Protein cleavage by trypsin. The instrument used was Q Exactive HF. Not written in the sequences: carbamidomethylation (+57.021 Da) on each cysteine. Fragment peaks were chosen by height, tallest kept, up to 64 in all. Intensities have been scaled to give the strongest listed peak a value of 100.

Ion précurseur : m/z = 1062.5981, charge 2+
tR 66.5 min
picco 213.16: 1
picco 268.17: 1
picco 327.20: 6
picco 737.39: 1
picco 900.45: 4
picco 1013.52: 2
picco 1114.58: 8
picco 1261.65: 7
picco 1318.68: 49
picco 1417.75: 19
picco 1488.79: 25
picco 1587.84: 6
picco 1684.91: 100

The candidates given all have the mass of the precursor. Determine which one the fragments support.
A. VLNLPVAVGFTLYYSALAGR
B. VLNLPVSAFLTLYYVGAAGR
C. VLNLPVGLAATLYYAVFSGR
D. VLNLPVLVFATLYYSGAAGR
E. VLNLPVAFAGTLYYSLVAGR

A. In terms of matched b and y ions, the counts are 11 for A, 5 for B, 6 for C, 5 for D and 6 for E.

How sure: 99%
Fragment assignments: 213.16 (b2); 268.17 (internal-PVA); 327.20 (b3); 737.39 (y7); 900.45 (y8); 1114.58 (y10); 1261.65 (y11); 1318.68 (y12); 1417.75 (y13); 1488.79 (y14); 1587.84 (y15); 1684.91 (y16)